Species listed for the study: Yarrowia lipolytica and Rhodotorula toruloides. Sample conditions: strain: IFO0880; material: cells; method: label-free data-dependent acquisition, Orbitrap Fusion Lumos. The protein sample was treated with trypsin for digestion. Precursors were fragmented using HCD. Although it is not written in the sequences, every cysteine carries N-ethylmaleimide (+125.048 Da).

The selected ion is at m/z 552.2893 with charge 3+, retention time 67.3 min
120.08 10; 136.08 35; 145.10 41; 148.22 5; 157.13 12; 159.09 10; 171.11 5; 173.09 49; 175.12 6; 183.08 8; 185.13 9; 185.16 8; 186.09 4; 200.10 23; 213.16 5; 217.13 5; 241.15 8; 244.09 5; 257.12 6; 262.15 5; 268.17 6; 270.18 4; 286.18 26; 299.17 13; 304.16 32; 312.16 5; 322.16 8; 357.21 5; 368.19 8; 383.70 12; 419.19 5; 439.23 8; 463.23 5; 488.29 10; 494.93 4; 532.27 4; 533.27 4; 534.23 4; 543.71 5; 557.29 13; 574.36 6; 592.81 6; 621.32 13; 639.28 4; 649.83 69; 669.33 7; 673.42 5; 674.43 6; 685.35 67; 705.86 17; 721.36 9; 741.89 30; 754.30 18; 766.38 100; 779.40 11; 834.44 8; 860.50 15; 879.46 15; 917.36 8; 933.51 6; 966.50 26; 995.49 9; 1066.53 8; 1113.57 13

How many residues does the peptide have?
Residue count: 16.

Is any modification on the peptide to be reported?
No modification to report.

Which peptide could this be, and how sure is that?
TALAGGAFSLPHLDER - 99%

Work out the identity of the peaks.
{"y6": 766.38, "y12++": 649.83, "y13++": 685.35, "b2": 173.09, "a2": 145.10, "y2": 304.16, "y14++": 741.89, "y8": 966.50, "b3": 286.18, "y7": 879.46, "internal LAGG": 299.17, "y9++": 557.29, "y9": 1113.57, "y11++": 621.32, "internal AL-CO": 157.13, "y6++": 383.70, "imm(F)": 120.08, "internal AL": 185.13, "y5": 669.33, "internal AGGA": 257.12, "y10++": 592.81, "y1": 175.12, "b3-H2O": 268.17, "b4": 357.21, "y3": 419.19, "internal PHLD": 463.23, "y14+++": 494.93, "y4": 532.27, "internal AGG": 186.09}